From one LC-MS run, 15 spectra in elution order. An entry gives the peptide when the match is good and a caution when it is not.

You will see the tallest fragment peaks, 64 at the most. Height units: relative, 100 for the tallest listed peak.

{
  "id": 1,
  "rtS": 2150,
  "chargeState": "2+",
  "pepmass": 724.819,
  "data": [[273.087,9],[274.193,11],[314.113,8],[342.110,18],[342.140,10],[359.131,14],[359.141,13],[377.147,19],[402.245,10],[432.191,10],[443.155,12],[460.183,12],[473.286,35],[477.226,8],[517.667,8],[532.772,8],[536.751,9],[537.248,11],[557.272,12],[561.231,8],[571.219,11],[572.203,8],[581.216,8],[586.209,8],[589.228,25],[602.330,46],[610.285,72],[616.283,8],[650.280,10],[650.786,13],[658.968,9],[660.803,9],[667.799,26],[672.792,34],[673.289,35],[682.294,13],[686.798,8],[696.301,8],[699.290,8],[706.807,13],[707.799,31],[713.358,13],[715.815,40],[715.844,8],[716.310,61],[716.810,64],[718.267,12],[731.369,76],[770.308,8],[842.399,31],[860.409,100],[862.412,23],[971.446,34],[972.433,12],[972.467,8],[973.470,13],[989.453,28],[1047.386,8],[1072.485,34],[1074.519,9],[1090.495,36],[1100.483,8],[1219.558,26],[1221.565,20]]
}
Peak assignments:
  402.245 y_3
  473.286 y_4
  602.330 y_5
  731.369 y_6
  860.409 y_7
  989.453 y_8
  1072.485 y_9
  536.751 y_9 2+
  1219.558 y_10
  610.285 y_10 2+
  667.799 y_11 2+
  377.147 b_3
  460.183 b_4
  589.228 b_5
  718.267 b_6
  1047.386 b_9
  713.358 y_6-H2O
  842.399 y_7-H2O
  971.446 y_8-H2O
  972.433 y_8-NH3
  359.131 b_3-H2O
  443.155 b_4-NH3
  571.219 b_5-H2O
  572.203 b_5-NH3
  432.191 a_4
  561.231 a_5
  715.815 parent-H2O 2+
  716.310 parent-NH3 2+
  537.248 y_9 2+ M+1
  716.810 parent-NH3 2+ M+1
Putative peptide: NDFT(-18.01)EEEEAQVR
Assignment confidence: strong, 85%
Other contenders: something unlisted (very weak, 15%)

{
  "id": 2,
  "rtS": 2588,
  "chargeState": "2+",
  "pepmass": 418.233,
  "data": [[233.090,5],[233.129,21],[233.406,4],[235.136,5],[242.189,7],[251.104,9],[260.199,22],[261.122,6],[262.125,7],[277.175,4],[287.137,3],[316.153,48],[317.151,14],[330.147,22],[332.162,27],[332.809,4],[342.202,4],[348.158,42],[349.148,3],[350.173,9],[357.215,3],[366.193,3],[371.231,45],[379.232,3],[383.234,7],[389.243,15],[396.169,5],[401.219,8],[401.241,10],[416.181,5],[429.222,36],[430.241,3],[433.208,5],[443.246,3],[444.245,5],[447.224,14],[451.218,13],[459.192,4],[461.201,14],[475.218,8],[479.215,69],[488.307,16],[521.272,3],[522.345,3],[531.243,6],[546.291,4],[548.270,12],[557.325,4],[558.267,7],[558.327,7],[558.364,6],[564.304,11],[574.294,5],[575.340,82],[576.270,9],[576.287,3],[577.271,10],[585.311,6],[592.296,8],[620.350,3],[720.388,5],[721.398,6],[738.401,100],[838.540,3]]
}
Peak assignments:
  260.199 y_2
  389.243 y_3
  488.307 y_4
  575.340 y_5
  738.401 y_6
  261.122 b_2
  348.158 b_3
  447.224 b_4
  576.270 b_5
  371.231 y_3-H2O
  557.325 y_5-H2O
  720.388 y_6-H2O
  330.147 b_3-H2O
  558.267 b_5-H2O
  233.129 a_2
  548.270 a_5
  233.090 internal-YS-H2O
  251.104 internal-YS
  316.153 internal-SVE
  332.162 internal-YSV-H2O
  342.202 internal-VEI
  350.173 internal-YSV
  479.215 internal-YSVE
Putative peptide: PYSVEIK
Assignment confidence: very strong, 98%

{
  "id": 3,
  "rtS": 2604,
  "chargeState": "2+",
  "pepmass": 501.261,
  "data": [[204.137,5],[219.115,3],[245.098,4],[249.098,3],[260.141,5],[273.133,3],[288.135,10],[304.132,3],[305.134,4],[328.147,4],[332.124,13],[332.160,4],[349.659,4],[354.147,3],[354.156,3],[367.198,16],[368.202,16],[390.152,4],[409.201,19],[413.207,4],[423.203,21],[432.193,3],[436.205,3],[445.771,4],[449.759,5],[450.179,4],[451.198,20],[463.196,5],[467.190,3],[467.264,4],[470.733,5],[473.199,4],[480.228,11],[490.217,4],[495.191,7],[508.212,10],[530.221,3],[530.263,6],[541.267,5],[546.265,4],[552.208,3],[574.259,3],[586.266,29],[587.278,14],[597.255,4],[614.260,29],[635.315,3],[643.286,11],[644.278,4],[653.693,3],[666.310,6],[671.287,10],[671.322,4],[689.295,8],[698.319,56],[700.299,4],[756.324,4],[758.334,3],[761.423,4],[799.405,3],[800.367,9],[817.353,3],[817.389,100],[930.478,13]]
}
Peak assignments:
  204.137 y_2
  367.198 y_3
  530.263 y_4
  587.278 y_5
  817.389 y_7
  409.201 y_7 2+
  930.478 y_8
  635.315 b_6
  800.367 y_7-NH3
  288.135 internal-FT(-18.01)G
  304.132 internal-T(-18.01)GY
  451.198 internal-FT(-18.01)GY
Putative peptide: AIFT(-18.01)GYYGK
Assignment confidence: strong, 90%

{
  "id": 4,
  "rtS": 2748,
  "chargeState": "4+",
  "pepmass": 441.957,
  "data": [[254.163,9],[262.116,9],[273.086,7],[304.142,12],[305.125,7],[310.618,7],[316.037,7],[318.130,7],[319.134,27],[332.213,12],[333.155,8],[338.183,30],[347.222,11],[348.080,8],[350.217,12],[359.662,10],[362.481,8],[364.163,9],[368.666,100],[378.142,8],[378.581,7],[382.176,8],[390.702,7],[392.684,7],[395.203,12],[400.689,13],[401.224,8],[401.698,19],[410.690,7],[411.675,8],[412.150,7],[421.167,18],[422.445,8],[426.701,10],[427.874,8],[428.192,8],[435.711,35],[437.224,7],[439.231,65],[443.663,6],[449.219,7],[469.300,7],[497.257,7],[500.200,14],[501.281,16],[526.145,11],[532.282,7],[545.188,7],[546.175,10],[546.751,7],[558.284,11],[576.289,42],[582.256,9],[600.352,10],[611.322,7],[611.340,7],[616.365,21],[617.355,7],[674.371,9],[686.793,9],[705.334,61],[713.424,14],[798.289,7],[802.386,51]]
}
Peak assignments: none
Putative peptide: not identified

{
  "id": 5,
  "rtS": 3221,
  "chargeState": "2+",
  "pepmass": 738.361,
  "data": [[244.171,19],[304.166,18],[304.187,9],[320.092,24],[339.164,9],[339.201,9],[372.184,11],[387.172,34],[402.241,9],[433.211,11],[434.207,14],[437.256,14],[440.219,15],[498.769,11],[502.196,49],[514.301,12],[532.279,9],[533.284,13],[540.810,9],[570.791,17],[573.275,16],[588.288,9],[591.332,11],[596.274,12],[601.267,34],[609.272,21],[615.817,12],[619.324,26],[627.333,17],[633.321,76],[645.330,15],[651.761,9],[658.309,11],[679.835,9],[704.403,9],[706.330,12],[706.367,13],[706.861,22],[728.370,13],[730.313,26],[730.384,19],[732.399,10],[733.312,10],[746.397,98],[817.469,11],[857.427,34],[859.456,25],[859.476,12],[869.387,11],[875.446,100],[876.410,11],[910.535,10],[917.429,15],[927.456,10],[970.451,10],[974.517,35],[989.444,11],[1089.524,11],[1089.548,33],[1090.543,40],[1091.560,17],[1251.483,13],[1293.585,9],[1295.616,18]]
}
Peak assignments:
  304.166 y_2
  433.211 y_3
  532.279 y_4
  633.321 y_5
  746.397 y_6
  875.446 y_7
  974.517 y_8
  1089.548 y_9
  387.172 b_4
  502.196 b_5
  601.267 b_6
  730.313 b_7
  857.427 y_7-H2O
  573.275 a_6
  1090.543 y_9 M+1
Putative peptide: (+27.99)-VAGMDVELTVEER
Assignment confidence: strong, 90%

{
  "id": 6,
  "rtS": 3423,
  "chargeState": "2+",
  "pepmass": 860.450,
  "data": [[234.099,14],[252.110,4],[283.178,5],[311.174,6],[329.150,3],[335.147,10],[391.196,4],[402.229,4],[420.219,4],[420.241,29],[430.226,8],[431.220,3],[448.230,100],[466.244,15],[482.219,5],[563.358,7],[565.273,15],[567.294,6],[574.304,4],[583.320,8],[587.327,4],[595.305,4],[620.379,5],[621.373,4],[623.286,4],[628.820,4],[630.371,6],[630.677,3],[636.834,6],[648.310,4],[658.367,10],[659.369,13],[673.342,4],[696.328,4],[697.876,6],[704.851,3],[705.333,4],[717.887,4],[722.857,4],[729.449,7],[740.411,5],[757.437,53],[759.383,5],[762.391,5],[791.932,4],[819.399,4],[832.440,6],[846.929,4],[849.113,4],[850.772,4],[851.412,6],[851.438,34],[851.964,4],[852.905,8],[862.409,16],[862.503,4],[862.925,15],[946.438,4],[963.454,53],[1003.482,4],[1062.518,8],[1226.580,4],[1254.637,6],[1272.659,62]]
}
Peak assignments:
  565.273 y_4
  963.454 y_8
  1062.518 y_9
  1272.659 y_11
  636.834 y_11 2+
  252.110 b_3
  335.147 b_4
  448.230 b_5
  658.367 b_7
  757.437 b_8
  234.099 b_3-H2O
  630.371 a_7
  851.438 parent-H2O 2+
  311.174 internal-GGT(-18.01)I
Putative peptide: HGGT(-18.01)IPIVPTAEFQDR
Assignment confidence: weak, 40%
Other contenders: something unlisted (weak, 60%)

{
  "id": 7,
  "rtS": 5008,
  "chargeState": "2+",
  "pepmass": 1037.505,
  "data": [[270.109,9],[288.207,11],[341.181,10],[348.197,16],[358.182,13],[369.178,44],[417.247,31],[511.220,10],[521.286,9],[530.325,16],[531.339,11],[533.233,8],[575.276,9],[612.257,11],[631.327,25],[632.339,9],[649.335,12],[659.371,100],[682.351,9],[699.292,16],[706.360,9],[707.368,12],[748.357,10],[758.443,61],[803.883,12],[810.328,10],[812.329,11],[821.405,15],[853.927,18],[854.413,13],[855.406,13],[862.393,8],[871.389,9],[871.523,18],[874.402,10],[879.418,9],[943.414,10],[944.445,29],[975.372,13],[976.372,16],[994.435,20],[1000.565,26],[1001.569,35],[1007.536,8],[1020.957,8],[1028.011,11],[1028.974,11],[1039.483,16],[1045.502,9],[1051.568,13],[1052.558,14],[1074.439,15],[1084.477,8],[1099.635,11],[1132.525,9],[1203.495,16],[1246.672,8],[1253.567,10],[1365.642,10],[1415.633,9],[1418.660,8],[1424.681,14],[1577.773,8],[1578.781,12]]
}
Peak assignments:
  417.247 y_3
  530.325 y_4
  659.371 y_5
  758.443 y_6
  871.523 y_7
  1000.565 y_8
  1099.635 y_9
  975.372 b_9
  1074.439 b_10
  1415.633 b_13
  976.372 b_9 M+1
Putative peptide: (+27.99)-ADAVQDSEMVELVELEIR
Assignment confidence: very weak, 30%
Other contenders: something unlisted (moderate, 70%)

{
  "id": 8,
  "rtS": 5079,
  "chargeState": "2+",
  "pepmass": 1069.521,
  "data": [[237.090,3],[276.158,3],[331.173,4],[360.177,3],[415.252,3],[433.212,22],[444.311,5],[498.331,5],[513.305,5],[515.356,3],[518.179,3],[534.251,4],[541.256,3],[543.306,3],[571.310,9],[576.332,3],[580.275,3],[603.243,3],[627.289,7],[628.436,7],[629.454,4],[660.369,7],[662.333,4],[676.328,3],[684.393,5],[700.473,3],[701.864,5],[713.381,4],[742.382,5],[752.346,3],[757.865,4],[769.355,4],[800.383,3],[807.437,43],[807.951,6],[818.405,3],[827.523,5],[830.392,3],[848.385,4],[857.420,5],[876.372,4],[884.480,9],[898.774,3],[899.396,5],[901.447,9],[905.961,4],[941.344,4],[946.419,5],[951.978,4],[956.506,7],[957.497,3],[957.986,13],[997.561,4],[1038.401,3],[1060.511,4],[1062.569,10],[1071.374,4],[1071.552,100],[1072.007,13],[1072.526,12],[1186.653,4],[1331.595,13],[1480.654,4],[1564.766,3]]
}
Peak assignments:
  237.090 y_2
  433.212 y_4
  580.275 y_5
  1331.595 y_12
  513.305 b_5
  660.369 b_6
  807.437 b_7
  1060.511 parent-H2O 2+
Putative peptide: KAVDVFFPPEAQNDFPVAM(+15.99)
Assignment confidence: weak, 60%
Other contenders: KAVDVFFPPEAQNDFP(+15.99)VAM (very weak, 10%); something unlisted (very weak, 30%)
The peaks do not settle the modification site.

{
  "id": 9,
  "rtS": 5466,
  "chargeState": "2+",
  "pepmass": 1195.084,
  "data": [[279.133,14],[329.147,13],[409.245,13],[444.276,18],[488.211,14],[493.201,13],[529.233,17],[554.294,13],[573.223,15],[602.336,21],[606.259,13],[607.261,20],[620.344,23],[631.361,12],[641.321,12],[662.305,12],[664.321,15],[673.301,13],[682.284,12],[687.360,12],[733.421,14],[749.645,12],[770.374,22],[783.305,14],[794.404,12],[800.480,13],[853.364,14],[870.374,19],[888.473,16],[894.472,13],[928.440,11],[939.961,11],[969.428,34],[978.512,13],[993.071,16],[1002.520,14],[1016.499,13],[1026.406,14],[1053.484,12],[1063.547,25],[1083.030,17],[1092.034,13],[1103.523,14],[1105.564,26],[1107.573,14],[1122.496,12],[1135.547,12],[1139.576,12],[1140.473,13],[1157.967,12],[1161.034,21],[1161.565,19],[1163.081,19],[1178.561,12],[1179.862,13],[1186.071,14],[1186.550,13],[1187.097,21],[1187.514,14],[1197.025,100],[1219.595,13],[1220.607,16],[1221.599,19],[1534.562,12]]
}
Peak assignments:
  894.472 y_8
  1105.564 y_10
  1219.595 y_11
  1063.547 y_19 2+
  606.259 b_5
  870.374 b_7
  969.428 b_8
  1186.071 parent-NH3 2+
  607.261 b_5 M+1
  1220.607 y_11 M+1
Putative peptide: DM(+15.99)PVFTYVSINPNSGDIYALR via the M+1 peak
Assignment confidence: moderate, 65%
Other contenders: something unlisted (very weak, 35%)

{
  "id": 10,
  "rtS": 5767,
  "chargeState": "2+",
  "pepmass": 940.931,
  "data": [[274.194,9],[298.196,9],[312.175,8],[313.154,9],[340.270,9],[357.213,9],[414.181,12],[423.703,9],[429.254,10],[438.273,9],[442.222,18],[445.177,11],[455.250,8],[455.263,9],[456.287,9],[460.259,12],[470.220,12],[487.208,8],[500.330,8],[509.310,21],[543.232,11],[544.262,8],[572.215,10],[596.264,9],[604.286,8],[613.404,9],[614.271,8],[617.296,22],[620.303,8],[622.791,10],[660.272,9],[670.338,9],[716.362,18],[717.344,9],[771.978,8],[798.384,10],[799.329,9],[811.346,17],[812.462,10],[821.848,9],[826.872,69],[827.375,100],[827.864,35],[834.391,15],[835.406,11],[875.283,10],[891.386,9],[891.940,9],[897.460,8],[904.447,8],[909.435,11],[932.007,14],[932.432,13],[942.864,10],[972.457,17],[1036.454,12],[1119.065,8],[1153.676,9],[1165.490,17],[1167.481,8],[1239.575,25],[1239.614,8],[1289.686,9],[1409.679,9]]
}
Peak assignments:
  312.175 y_2
  834.391 y_6
  1036.454 y_8
  1165.490 y_9
  826.872 y_14 2+
  470.220 b_5
  617.296 b_6
  716.362 b_7
  932.432 b_9
  670.338 y_5-NH3
  972.457 y_8-CH4SO
  827.375 y_14 2+ M+1
Putative peptide: LDPGSFVESDM(+15.99)FVEHR
Assignment confidence: very strong, 99%

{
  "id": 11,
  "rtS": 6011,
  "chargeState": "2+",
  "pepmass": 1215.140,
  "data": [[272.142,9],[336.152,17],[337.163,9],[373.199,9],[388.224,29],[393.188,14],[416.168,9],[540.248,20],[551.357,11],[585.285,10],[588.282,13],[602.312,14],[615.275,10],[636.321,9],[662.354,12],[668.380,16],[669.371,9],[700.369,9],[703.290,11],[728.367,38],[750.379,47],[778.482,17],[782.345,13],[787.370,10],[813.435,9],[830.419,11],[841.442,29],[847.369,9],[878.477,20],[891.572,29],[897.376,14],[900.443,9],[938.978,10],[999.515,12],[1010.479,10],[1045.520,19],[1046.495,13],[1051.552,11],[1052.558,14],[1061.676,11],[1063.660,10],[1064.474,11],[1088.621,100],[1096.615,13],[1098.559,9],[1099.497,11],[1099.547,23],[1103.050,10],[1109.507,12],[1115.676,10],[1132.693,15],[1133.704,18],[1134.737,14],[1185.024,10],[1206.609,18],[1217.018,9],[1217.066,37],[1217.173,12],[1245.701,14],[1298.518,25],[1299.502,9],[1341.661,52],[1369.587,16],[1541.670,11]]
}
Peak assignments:
  336.152 y_3
  540.248 y_5
  750.379 y_7
  878.477 y_8
  1088.621 y_10
  615.275 b_5
  728.367 b_6
  841.442 b_7
  1098.559 b_9
  1341.661 b_12
  700.369 a_6
  1206.609 parent-NH3 2+
Putative peptide: IGEWELIQESGVPLKPLFGPGY
Assignment confidence: strong, 90%

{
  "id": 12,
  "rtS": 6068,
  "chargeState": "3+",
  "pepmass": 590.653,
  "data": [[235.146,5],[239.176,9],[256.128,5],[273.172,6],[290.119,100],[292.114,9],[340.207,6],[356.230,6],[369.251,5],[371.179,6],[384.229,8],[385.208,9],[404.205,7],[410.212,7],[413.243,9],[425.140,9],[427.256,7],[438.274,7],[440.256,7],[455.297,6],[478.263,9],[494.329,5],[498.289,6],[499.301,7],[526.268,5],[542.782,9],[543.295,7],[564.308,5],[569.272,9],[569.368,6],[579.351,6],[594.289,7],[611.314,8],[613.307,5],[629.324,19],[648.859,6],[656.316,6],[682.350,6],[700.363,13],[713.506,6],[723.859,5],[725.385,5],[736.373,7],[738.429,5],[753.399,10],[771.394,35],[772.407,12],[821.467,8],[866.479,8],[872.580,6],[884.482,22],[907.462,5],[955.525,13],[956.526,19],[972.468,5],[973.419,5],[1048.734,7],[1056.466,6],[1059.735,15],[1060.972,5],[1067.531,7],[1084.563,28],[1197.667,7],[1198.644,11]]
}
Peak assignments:
  290.119 y_2
  629.324 b_7
  700.363 b_8
  771.394 b_9
  884.482 b_10
  955.525 b_11
  1084.563 b_12
  1197.667 b_13
  611.314 b_7-H2O
  682.350 b_8-H2O
  753.399 b_9-H2O
  866.479 b_10-H2O
  1067.531 b_12-NH3
  385.208 internal-ALAE
  413.243 internal-AELV
  427.256 internal-LAEL
Putative peptide: LGSGSVQAALAELVALPC(+71.04)
Assignment confidence: strong, 90%

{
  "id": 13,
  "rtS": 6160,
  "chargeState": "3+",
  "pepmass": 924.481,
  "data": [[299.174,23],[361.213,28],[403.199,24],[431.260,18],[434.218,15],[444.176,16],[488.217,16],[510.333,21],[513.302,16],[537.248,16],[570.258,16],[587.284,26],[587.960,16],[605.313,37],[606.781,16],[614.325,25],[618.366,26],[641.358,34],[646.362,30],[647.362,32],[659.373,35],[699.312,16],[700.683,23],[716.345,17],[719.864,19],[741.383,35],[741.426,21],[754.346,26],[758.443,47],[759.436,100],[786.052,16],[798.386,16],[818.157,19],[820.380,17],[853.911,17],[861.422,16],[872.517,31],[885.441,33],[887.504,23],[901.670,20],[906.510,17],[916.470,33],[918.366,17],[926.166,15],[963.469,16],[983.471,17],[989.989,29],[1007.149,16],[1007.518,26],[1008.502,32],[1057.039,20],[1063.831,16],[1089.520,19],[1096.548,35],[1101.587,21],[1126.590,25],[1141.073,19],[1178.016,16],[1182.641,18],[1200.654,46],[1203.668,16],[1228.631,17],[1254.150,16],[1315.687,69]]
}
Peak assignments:
  361.213 y_3
  659.373 y_7
  758.443 y_8
  431.260 b_4
  646.362 b_7
  759.436 b_8
  872.517 b_9
  1101.587 b_11
  1200.654 b_12
  1315.687 b_13
  513.302 y_5-H2O
  641.358 y_7-H2O
  887.504 y_9-H2O
  1228.631 y_12-NH3
  741.426 b_8-H2O
  1182.641 b_12-H2O
  587.284 internal-PENFV
  699.312 internal-PNPENF
Putative peptide: LLGFGSALLDNVDPNPENFVGAGIIQT
Assignment confidence: strong, 90%

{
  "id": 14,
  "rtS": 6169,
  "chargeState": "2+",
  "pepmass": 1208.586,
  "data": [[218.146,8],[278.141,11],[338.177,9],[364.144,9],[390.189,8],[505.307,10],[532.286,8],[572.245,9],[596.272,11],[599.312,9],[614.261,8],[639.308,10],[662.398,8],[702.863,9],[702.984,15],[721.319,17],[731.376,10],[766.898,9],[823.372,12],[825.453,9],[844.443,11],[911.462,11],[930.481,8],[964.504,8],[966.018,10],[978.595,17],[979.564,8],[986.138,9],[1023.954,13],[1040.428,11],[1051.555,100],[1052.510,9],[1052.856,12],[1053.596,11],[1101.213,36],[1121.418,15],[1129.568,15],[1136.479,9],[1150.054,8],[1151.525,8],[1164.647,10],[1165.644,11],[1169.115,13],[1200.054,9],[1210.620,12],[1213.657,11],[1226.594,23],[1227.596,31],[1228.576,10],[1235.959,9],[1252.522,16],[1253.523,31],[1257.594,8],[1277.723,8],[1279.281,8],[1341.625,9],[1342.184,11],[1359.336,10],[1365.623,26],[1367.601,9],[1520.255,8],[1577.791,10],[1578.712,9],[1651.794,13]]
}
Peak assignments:
  662.398 y_5
  825.453 y_6
  1051.555 y_8
  1164.647 y_9
  1277.723 y_10
  721.319 b_6
  1252.522 b_10
  1365.623 b_11
  532.286 y_4-NH3
  1121.418 b_9-H2O
  1200.054 parent-NH3 2+
  1165.644 y_9 M+1
Putative peptide: (+27.99)-VFIMDSC(+71.04)DELIPEYLNFIR
Assignment confidence: very weak, 30%
Other contenders: something unlisted (moderate, 70%)

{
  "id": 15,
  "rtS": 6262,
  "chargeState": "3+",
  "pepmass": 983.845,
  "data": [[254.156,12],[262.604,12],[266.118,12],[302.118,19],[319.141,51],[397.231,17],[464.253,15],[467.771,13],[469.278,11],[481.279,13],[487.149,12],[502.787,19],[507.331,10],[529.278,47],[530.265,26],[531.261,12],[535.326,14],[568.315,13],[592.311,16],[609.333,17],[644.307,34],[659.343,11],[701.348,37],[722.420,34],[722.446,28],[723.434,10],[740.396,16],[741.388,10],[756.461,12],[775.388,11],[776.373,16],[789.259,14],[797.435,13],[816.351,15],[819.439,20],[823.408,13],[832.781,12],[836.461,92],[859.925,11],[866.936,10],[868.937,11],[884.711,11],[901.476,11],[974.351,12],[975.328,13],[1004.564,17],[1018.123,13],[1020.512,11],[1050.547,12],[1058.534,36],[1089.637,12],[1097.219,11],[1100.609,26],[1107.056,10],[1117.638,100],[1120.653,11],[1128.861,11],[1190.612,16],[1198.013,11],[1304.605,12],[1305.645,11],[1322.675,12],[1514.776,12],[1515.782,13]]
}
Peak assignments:
  319.141 y_2
  529.278 y_4
  644.307 y_5
  1058.534 y_9
  481.279 b_5
  609.333 b_6
  722.420 b_7
  836.461 b_8
  1004.564 b_10
  1117.638 b_11
  464.253 b_5-NH3
  592.311 b_6-NH3
  819.439 b_8-NH3
  1100.609 b_11-NH3
  1089.637 a_11
  469.278 internal-LQLN
  530.265 internal-PFGID
  535.326 internal-PALPGV
Putative peptide: GNPVLQLNPALPGVFGGPYPFGIDPIWN
Assignment confidence: strong, 90%

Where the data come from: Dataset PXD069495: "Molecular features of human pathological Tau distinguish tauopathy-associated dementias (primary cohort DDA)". Origin (species): Homo sapiens. Cleavage enzyme: trypsin. Instrument for these spectra: timsTOF Pro.